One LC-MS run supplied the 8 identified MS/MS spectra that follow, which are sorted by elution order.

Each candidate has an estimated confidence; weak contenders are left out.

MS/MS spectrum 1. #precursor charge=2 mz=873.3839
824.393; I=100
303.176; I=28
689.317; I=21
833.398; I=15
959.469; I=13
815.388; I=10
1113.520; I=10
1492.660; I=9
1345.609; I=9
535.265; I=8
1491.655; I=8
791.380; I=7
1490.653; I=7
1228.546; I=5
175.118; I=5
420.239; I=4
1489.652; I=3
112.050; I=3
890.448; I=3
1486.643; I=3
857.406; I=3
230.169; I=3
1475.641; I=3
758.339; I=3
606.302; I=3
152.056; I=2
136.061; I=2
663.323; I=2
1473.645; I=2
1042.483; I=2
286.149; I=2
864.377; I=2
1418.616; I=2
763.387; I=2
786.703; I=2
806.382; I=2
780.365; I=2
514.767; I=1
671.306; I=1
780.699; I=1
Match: [TMTpro]-DDAGQVS[Phospho]PSSDQR
Posterior probability: 0.99
Mods: a TMTpro tag on the N-terminus and phosphorylation on S7
Formula: C60[13C]7H110N19[15N]2O31P
Matched intensity: 74%
Neutral mass: 1744.753 Da
Order taken from the database: P8-D11
Matched peaks: 175.118 [y1], 286.149 [y2-NH3], 303.176 [y2], 420.239 [b1], 535.265 [b2], 606.302 [b3], 663.323 [b4], 671.306 [y6-H2O], 689.317 [y6], 758.339 [y7-H3PO4], 763.387 [a5], 791.380 [b5], 824.393 [parent-H3PO4^2], 857.406 [y8-H3PO4], 864.377 [parent-H2O^2], 890.448 [b6], 959.469 [b7-H3PO4], 1042.483 [y10-H3PO4], 1113.520 [y11-H3PO4], 1228.546 [y12-H3PO4], 1345.609 [b11-H3PO4]

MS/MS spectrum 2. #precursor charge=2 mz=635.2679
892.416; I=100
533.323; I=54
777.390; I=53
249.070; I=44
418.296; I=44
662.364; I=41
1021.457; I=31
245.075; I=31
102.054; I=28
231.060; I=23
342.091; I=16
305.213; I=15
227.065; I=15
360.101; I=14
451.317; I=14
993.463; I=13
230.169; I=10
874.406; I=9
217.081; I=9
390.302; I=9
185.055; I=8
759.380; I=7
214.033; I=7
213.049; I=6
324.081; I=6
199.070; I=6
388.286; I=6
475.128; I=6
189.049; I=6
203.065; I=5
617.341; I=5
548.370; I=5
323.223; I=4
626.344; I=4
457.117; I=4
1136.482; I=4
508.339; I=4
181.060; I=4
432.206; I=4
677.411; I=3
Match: [TMTpro]-LDEDDEDD
Posterior probability: 0.99
Mods: a TMTpro tag on the N-terminus
Formula: C44[13C]7H77N9[15N]2O26
Matched intensity: 81%
Neutral mass: 1268.521 Da
Cleavage: one end was not made by the enzyme
Order taken from the database: none
Matched peaks: 102.054 [immonium E], 217.081 [internal DE-CO], 227.065 [internal DE-H2O], 231.060 [y2-H2O], 245.075 [internal DE], 249.070 [y2], 305.213 [intact tag], 360.101 [y3-H2O], 390.302 [a1], 418.296 [b1], 475.128 [y4-H2O], 533.323 [b2], 662.364 [b3], 759.380 [b4-H2O], 777.390 [b4], 874.406 [b5-H2O], 892.416 [b5], 993.463 [a6], 1021.457 [b6], 1136.482 [b7]

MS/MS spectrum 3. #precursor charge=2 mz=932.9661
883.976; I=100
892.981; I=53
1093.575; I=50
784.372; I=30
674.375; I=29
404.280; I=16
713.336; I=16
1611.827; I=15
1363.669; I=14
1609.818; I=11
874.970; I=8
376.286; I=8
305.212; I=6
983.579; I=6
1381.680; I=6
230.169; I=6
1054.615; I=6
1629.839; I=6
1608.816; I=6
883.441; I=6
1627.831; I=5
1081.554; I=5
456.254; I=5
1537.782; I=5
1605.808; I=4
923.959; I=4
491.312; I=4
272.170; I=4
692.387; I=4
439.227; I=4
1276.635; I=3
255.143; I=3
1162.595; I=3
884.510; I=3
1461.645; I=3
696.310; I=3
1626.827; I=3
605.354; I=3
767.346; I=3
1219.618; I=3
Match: [TMTpro]-VSGGS[Phospho]PLVAPC[Carbamidomethyl]PSPR
Posterior probability: 0.99
Mods: a TMTpro tag on the N-terminus, phosphorylation on S5 and carbamidomethylation on C11
Formula: C71[13C]7H131N20[15N]2O26PS
Matched intensity: 72%
Neutral mass: 1863.918 Da
Order taken from the database: P6-L7, P10-C11, P12-S13, P14-R15
Matched peaks: 255.143 [y2-NH3], 272.170 [y2], 305.212 [intact tag], 376.286 [a1], 404.280 [b1], 439.227 [y4-NH3], 456.254 [y4], 491.312 [b2], 605.354 [b4], 674.375 [b5-H3PO4], 696.310 [y6-NH3], 713.336 [y6], 767.346 [y7-NH3], 784.372 [y7], 883.441 [y8], 883.976 [parent-H3PO4^2], 884.510 [b7-H3PO4], 923.959 [parent-H2O^2], 983.579 [b8-H3PO4], 1054.615 [b9-H3PO4], 1081.554 [b8], 1093.575 [y10], 1162.595 [y11-H3PO4], 1219.618 [y12-H3PO4], 1276.635 [y13-H3PO4], 1363.669 [y14-H3PO4], 1461.645 [y14]

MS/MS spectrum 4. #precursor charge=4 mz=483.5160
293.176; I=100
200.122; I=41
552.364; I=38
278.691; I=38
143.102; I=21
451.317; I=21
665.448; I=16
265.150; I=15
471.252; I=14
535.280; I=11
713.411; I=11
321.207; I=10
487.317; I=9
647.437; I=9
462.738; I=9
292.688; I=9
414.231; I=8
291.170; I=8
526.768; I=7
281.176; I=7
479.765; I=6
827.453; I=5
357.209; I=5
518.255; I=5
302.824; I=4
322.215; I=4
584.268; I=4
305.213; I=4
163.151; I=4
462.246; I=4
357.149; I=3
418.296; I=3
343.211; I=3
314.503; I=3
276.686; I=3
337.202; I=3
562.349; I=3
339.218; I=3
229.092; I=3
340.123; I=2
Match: [TMTpro]-LS[Phospho]PENNQVLTK[TMTpro]
Posterior probability: 0.98
Mods: a TMTpro tag on the N-terminus, phosphorylation on S2 and a TMTpro tag on K11
Formula: C69[13C]14H142N17[15N]4O28P
Matched intensity: 26%
Neutral mass: 1930.035 Da
Order taken from the database: S2-V8
Matched peaks: 276.686 [y2^2], 305.213 [intact tag], 357.149 [internal NNQ], 418.296 [b1], 451.317 [y1], 487.317 [b2-H3PO4], 552.364 [y2], 647.437 [y3-H2O], 665.448 [y3], 713.411 [b4-H3PO4], 827.453 [b5-H3PO4]

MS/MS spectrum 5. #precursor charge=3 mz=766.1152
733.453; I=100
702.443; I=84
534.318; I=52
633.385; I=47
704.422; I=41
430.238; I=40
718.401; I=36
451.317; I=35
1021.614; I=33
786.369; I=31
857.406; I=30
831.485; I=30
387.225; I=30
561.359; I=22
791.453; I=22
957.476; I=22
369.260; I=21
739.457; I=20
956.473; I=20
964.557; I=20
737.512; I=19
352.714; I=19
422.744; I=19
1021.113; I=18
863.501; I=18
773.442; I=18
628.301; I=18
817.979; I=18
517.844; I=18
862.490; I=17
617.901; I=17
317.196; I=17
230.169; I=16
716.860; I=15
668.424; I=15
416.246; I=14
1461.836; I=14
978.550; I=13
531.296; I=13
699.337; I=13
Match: [TMTpro]-K[TMTpro]PSISITTES[Phospho]LK[TMTpro]
Posterior probability: 0.95
Other contenders: [TMTpro]-K[TMTpro]PSISITT[Phospho]ESLK[TMTpro] (prob. 0.05)
The site of the modification is ambiguous.
Mods: a TMTpro tag on the N-terminus, a TMTpro tag on K1, phosphorylation on S10 and a TMTpro tag on K12
Formula: C81[13C]21H178N17[15N]6O32P
Matched intensity: 28%
Neutral mass: 2295.324 Da
Order taken from the database: P2-I4, T8-L11
Matched peaks, taking the likeliest candidate: 369.260 [b1^2], 451.317 [y1], 517.844 [b4^2], 561.359 [b5^2], 617.901 [b6^2], 668.424 [b7^2], 733.453 [parent-H3PO4^3], 737.512 [b1], 817.979 [b10-H3PO4^2], 964.557 [y6-H3PO4], 1461.836 [y11-H3PO4]

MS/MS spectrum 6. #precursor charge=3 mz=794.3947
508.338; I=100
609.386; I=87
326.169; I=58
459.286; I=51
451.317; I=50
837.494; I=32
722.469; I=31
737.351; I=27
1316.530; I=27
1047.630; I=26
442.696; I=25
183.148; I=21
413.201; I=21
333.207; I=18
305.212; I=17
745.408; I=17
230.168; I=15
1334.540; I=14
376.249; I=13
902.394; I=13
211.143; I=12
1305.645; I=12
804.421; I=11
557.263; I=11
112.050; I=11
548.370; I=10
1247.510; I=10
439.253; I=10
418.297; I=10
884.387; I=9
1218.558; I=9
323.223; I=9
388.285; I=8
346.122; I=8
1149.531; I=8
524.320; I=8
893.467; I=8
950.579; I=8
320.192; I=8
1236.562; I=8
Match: [TMTpro]-AT[Phospho]PTM[Oxidation]SEESPLDLTGK[TMTpro]
Posterior probability: 0.99
Mods: a TMTpro tag on the N-terminus, phosphorylation on T2, oxidation on M5 and a TMTpro tag on K16
Formula: C86[13C]14H168N19[15N]4O38PS
Matched intensity: 81%
Neutral mass: 2380.162 Da
Order taken from the database: P3-M5, S6-E8
Matched peaks: 183.148 [internal PL-CO], 211.143 [internal PL], 305.212 [intact tag], 326.169 [internal PLD], 346.122 [internal SEE], 376.249 [b1], 413.201 [internal SPLD], 439.253 [internal PLDL], 451.317 [y1], 459.286 [b2-H3PO4], 508.338 [y2], 524.320 [y7^2], 557.263 [b2], 609.386 [y3], 722.469 [y4], 737.351 [b4-H2O], 804.421 [b5-H3PO4], 837.494 [y5], 884.387 [b5-H2O], 902.394 [b5], 950.579 [y6], 1047.630 [y7], 1149.531 [b8-H3PO4], 1236.562 [b9-H3PO4], 1247.510 [b8], 1316.530 [b9-H2O], 1334.540 [b9]

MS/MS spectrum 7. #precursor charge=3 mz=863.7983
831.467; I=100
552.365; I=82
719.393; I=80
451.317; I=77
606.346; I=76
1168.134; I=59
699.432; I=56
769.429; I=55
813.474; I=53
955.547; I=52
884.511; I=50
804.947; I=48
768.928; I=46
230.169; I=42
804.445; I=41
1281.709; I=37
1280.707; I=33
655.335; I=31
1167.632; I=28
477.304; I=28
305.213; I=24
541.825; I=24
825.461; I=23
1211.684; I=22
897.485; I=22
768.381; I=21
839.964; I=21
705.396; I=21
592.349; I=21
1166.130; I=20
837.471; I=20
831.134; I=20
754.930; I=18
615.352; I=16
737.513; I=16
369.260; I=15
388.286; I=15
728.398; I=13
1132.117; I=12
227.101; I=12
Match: [TMTpro]-K[TMTpro]FS[Phospho]EEPEVAANFTK[TMTpro]
Posterior probability: 0.98
Mods: a TMTpro tag on the N-terminus, a TMTpro tag on K1, phosphorylation on S3 and a TMTpro tag on K14
Formula: C96[13C]21H185N20[15N]6O36P
Matched intensity: 70%
Neutral mass: 2588.373 Da
Order taken from the database: F2-E5, P6-E7
Matched peaks: 227.101 [internal EP], 305.213 [intact tag], 369.260 [b1^2], 451.317 [y1], 477.304 [b3-H3PO4^2], 541.825 [b4-H3PO4^2], 552.365 [y2], 606.346 [b5-H3PO4^2], 655.335 [b5^2], 699.432 [y3], 719.393 [b7-H3PO4^2], 737.513 [b1], 768.381 [b7^2], 768.928 [b8-H3PO4^2], 769.429 [b8-H3PO4^2+i], 804.445 [b9-H3PO4^2], 804.947 [b9-H3PO4^2+i], 813.474 [y4], 831.134 [parent-H3PO4^3], 839.964 [b10-H3PO4^2], 884.511 [y5], 955.547 [y6], 1211.684 [b5-H3PO4], 1280.707 [y9], 1281.709 [y9+i]

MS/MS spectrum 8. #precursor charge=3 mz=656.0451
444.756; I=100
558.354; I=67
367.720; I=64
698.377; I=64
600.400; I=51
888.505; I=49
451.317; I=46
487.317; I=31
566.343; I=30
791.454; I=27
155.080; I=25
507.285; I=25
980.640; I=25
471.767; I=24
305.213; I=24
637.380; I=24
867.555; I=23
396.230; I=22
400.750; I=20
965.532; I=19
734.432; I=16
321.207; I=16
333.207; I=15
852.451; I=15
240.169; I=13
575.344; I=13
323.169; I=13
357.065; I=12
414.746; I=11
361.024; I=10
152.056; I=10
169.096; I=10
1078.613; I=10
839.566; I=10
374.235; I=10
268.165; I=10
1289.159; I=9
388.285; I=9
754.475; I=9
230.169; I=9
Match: [TMTpro]-S[Phospho]LLPGLLPGPADK[TMTpro]
Posterior probability: 0.98
Mods: a TMTpro tag on the N-terminus, phosphorylation on S1 and a TMTpro tag on K13
Formula: C75[13C]14H151N16[15N]4O26P
Matched intensity: 71%
Neutral mass: 1965.113 Da
Order taken from the database: S1-L3, P4-G5
Matched peaks: 155.080 [internal PG], 169.096 [internal PA], 268.165 [internal LPG], 305.213 [intact tag], 323.169 [internal PGPA], 367.720 [y4^2], 396.230 [y5^2], 444.756 [y6^2], 451.317 [y1], 487.317 [b2-H3PO4], 566.343 [y2], 600.400 [b3-H3PO4], 637.380 [y3], 698.377 [b3], 734.432 [y4], 754.475 [b5-H3PO4], 791.454 [y5], 852.451 [b5], 867.555 [b6-H3PO4], 888.505 [y6], 965.532 [b6], 980.640 [b7-H3PO4], 1078.613 [b7]

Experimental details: Phosphoproteomics runs (pSer/pThr/pTyr) of TMT-labelled multiplexed samples, acquired in several TMT batches, each fractionated before LC-MS. The sample: fraction: 1. The digestion used trypsin. Fragmentation was carried out by HCD.